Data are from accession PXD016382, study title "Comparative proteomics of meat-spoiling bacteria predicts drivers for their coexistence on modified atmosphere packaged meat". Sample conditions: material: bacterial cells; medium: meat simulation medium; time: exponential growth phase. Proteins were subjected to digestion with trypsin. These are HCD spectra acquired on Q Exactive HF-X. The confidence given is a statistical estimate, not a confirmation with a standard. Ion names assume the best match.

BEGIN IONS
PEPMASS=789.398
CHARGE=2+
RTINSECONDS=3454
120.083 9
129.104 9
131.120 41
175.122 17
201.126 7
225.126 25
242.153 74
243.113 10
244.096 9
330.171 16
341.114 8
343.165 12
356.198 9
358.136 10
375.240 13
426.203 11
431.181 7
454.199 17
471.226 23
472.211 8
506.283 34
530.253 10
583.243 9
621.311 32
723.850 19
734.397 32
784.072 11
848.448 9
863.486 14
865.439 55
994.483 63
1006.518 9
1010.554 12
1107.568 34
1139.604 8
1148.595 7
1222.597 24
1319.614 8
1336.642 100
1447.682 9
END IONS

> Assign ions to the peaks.
| m/z | ion |
|---|---|
| 175.122 | y1 +R |
| 375.240 | y3 +SL |
| 506.283 | y4 +M |
| 621.311 | y5 +D |
| 734.397 | y6 +L |
| 865.439 | y7 +M |
| 994.483 | y8 +E |
| 1107.568 | y9 +L |
| 1222.597 | y10 +D |
| 1336.642 | y11 +N |
| 242.153 | b2 +IQ |
| 356.198 | b3 +N |
| 471.226 | b4 +D |
| 1319.614 | y11-NH3 |
| 1447.682 | y12-NH3 |
| 723.850 | y12-H2O^2+ |
| 225.126 | b2-NH3 |
| 454.199 | b4-NH3 |
| 201.126 | int(SL) |
| 243.113 | int(QN) |
| 343.165 | int(NDL) |
| 472.211 | int(NDLE) |

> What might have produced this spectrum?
{"IQNDLEMLDMSLR": "99%"}

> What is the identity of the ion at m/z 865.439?
m/z 865.439 is due to y7, that is, the last 7 residues (MLDMSLR), charge 1+.

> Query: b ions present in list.
b2, b3 and b4.